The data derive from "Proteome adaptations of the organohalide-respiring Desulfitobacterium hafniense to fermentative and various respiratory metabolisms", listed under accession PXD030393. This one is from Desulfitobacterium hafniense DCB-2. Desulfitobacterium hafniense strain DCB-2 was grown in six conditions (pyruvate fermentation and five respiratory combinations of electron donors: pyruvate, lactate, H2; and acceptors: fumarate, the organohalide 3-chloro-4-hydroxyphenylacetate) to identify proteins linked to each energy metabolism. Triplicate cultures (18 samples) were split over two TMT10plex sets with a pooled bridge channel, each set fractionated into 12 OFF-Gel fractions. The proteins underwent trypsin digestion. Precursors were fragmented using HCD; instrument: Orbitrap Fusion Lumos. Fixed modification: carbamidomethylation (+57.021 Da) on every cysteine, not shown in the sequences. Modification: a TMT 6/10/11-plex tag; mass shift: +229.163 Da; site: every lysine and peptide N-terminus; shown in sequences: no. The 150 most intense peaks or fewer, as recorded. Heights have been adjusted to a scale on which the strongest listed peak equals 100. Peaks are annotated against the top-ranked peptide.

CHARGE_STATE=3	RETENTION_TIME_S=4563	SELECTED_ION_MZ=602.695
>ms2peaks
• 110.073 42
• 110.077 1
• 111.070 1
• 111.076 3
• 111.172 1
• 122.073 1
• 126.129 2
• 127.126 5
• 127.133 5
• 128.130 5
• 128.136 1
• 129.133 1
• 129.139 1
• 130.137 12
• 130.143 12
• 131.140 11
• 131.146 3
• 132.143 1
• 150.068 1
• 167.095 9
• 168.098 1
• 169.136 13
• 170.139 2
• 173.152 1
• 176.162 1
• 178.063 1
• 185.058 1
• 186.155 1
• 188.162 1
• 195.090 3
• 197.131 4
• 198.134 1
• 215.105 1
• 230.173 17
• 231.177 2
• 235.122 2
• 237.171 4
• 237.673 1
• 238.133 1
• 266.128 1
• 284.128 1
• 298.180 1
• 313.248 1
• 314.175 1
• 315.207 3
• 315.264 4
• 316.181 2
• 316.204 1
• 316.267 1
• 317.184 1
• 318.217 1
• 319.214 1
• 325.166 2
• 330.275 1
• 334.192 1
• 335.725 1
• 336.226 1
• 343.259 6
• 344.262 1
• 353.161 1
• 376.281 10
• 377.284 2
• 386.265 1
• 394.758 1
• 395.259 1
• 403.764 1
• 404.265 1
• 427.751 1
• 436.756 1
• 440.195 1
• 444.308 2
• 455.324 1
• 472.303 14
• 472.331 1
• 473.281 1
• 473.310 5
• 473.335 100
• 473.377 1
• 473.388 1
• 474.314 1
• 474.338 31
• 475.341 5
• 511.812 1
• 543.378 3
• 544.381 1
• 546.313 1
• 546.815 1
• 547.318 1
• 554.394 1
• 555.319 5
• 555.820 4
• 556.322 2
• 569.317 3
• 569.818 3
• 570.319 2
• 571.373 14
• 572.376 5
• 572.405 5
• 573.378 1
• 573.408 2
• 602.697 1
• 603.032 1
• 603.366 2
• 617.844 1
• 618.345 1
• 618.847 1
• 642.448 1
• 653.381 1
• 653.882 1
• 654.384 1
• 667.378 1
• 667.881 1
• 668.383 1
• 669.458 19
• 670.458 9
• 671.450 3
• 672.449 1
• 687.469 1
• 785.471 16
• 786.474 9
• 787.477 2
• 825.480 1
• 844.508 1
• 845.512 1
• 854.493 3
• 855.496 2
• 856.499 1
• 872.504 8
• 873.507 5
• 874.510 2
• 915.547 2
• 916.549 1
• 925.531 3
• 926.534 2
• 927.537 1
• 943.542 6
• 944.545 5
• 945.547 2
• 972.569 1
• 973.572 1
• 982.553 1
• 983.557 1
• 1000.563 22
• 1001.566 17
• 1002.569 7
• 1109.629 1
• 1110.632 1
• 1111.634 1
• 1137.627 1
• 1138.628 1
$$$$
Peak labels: 376.281 is y(1) | 473.335 is y(2) | 237.171 is y(2)^2+ | 572.405 is y(3) | 669.458 is y(4) | 403.764 is y(5)^2+ | 343.259 is b(1) | 472.303 is b(2) | 571.373 is b(3) | 785.471 is b(5) | 872.504 is b(6) | 943.542 is b(7) | 1000.563 is b(8) | 1137.627 is b(9) | 569.317 is b(9)^2+ | 617.844 is b(10)^2+ | 667.378 is b(11)^2+ | 455.324 is y(2)-H2O | 554.394 is y(3)-H2O | 854.493 is b(6)-H2O | 925.531 is b(7)-H2O | 982.553 is b(8)-H2O | 315.264 is a(1) | 444.308 is a(2) | 543.378 is a(3) | 844.508 is a(6) | 915.547 is a(7) | 972.569 is a(8) | 1109.629 is a(9) | 602.697 is precursor^3+ | 167.095 is GH-CO internal | 169.136 is PV-CO internal | 195.090 is GH internal | 197.131 is PV internal | 215.105 is VD internal | 235.122 is HP internal | 266.128 is AGH internal | 314.175 is VVD internal | 334.192 is HPV internal | 353.161 is SAGH internal | 110.073 is immonium H | 230.173 is whole tag | 126.129 is tag reporter | 127.126 is tag reporter | 127.133 is tag reporter | 128.130 is tag reporter | 128.136 is tag reporter | 129.133 is tag reporter | 129.139 is tag reporter | 130.137 is tag reporter | 130.143 is tag reporter | 131.140 is tag reporter | 131.146 is tag reporter | 111.076 is immonium H isotope | 132.143 is tag reporter isotope | 168.098 is GH-CO internal isotope | 170.139 is PV-CO internal isotope | 198.134 is PV internal isotope | 231.177 is whole tag isotope | 237.673 is y(2)^2+ isotope | 316.267 is a(1) isotope | 344.262 is b(1) isotope | 377.284 is y(1) isotope | 404.265 is y(5)^2+ isotope | 473.310 is b(2) isotope | 544.381 is a(3) isotope | 569.818 is b(9)^2+ isotope | 570.319 is b(9)^2+ 2nd isotope | 572.376 is b(3) isotope | 573.378 is b(3) 2nd isotope | 573.408 is y(3) isotope | 603.032 is precursor^3+ isotope | 603.366 is precursor^3+ 2nd isotope | 618.345 is b(10)^2+ isotope | 618.847 is b(10)^2+ 2nd isotope | 667.881 is b(11)^2+ isotope | 668.383 is b(11)^2+ 2nd isotope | 670.458 is y(4) isotope | 786.474 is b(5) isotope | 787.477 is b(5) 2nd isotope | 845.512 is a(6) isotope | 855.496 is b(6)-H2O isotope | 856.499 is b(6)-H2O 2nd isotope | 873.507 is b(6) isotope | 874.510 is b(6) 2nd isotope | 916.549 is a(7) isotope | 926.534 is b(7)-H2O isotope | 927.537 is b(7)-H2O 2nd isotope | 944.545 is b(7) isotope | 945.547 is b(7) 2nd isotope | 973.572 is a(8) isotope | 983.557 is b(8)-H2O isotope | 1001.566 is b(8) isotope | 1002.569 is b(8) 2nd isotope | 1110.632 is a(9) isotope | 1111.634 is a(9) 2nd isotope | 1138.628 is b(9) isotope
ID: IEVVDSAGHPVPK
ID confidence: very strong, 99%
Also possible: none in contention
Mods: only the fixed ones; Monoisotopic mass: 1805.0453 Da; Bonds covered: 11 of 12; Protein match: Acetyl-coenzyme A synthetase (acsA, B8FTY5); Position in protein: 444-456; Species: Desulfitobacterium hafniense; Measured neutral mass: 1805.063 Da